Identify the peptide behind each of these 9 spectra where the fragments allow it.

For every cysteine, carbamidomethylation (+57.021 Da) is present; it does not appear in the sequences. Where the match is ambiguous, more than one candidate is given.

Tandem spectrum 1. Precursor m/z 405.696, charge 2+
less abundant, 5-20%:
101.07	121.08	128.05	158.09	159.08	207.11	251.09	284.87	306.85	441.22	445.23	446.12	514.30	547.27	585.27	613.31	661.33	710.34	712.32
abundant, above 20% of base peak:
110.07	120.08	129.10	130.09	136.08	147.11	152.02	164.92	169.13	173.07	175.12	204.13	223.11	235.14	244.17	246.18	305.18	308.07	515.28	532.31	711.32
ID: M[Oxidation]SVAAEGK with an M+2 precursor
Estimated confidence: almost certain
Peak assignments: y1 at 147.11, y2 at 204.13, y7 at 661.33, b2 at 235.14, y1-18 at 129.10, a1 at 120.08, a2 at 207.11

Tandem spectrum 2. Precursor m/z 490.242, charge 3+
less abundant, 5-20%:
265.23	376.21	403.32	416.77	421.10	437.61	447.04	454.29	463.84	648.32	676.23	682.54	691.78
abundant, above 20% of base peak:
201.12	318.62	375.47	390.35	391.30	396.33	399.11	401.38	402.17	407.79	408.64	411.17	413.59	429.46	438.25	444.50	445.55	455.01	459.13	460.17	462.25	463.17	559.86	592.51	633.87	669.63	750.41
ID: no peptide assigned

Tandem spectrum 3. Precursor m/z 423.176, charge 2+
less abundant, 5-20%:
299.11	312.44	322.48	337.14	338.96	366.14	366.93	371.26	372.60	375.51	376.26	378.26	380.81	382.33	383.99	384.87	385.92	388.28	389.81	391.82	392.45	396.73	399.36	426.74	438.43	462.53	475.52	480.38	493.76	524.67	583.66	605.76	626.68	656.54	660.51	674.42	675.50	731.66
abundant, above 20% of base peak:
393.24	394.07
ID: IGS[Phospho]GGAM[Oxidation]R with an M+1 precursor
Estimated confidence: highly likely
Peak assignments: y2 at 322.48, y3 at 393.24, y6 at 674.42, y7 at 731.66, y6-18 at 656.54

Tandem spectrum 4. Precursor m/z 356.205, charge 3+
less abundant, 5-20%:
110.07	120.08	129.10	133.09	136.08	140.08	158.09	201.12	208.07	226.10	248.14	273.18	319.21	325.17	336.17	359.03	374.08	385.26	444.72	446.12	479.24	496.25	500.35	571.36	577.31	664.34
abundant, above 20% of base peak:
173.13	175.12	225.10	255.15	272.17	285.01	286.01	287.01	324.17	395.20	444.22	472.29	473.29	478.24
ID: K[Acetyl]VDSVHAIR
Estimated confidence: highly likely
Peak assignments: y1 at 175.12, y4 at 496.25, b3 at 385.26, b4 at 472.29, b5 at 571.36, b5^2+ at 286.01, y1-17 at 158.09, y6-18 at 664.34, imm H at 110.07, b4 iso1 at 473.29

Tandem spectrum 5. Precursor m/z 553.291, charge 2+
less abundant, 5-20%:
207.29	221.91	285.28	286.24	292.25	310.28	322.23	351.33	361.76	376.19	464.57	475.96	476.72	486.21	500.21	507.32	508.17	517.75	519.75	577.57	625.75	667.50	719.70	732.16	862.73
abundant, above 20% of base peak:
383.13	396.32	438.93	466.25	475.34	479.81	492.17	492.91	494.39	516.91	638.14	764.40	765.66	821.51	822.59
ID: K[Acetyl]RGPT[Phospho]SLPK
Estimated confidence: more likely than not
Alternatives: KRGPTS[Phospho]LPK[Acetyl] - less likely
Peak assignments (best match): y6^2+ at 361.76, b2-17 at 310.28, b7-98 at 764.40, b7-98^2+ at 383.13

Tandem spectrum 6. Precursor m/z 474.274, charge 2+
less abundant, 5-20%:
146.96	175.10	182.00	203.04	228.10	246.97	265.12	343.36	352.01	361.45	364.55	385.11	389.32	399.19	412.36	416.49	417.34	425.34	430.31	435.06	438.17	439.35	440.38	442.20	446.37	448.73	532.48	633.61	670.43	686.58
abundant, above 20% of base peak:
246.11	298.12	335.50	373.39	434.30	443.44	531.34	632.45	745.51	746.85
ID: SDITTK[Acetyl]LK
Estimated confidence: highly likely
Alternatives: SDITTKLK[Acetyl] - less likely
Peak assignments (best match): y1 at 146.96, y3 at 430.31, y4 at 531.34, y5 at 632.45, y6 at 745.51, y6^2+ at 373.39, b2 at 203.04, b4 at 417.34, y3-18 at 412.36, b3-18 at 298.12, b4-18 at 399.19, b6-18 at 670.43, a2 at 175.10, y4 iso1 at 532.48, y5 iso1 at 633.61

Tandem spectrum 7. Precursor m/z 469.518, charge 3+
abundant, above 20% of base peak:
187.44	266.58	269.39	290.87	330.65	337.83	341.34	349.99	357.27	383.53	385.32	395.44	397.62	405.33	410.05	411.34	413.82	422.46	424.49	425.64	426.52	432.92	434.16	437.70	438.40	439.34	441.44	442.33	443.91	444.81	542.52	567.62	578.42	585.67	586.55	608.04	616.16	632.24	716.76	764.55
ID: YY[Phospho]CQK[Acetyl]M[Oxidation]GYR
Estimated confidence: about even
Alternatives: Y[Phospho]YCQK[Acetyl]M[Oxidation]GYR - less likely; [Acetyl]-Y[Phospho]YCQKM[Oxidation]GYR - less likely
Peak assignments (best match): y3 at 395.44, y4 at 542.52, b5-18^2+ at 424.49, b8-18^2+ at 608.04

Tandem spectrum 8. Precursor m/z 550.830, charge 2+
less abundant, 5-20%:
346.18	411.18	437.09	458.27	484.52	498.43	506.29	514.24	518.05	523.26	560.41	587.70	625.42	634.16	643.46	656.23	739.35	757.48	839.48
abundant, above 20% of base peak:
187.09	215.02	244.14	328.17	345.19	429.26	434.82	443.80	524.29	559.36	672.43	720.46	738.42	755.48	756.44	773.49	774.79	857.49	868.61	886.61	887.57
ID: RGIWELRK[Acetyl] with an M+1 precursor
Estimated confidence: highly likely
Peak assignments: y2 at 345.19, y3 at 458.27, y5 at 773.49, y6 at 886.61, y6^2+ at 443.80, b6 at 755.48, y2-17 at 328.17, y6-18 at 868.61, b5-17 at 625.42, y6 iso1 at 887.57

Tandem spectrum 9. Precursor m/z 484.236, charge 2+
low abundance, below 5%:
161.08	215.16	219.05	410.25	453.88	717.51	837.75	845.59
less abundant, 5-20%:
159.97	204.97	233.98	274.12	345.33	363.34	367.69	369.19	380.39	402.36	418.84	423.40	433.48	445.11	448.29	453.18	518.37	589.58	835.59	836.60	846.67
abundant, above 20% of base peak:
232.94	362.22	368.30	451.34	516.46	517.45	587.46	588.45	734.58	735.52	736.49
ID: unidentified

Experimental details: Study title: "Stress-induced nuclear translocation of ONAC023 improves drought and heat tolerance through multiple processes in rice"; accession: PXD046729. The specimen is from Oryza sativa. Seedlings crosslinked with EGS and formaldehyde, proteins extracted and immunoprecipitated with anti-FLAG magnetic beads, eluted, briefly run on SDS-PAGE, in-gel trypsin digestion; LC-MS/MS on Orbitrap Velos Pro. Acquired on LTQ Orbitrap Velos. The fragment scans are low resolution (about ±0.5 m/z).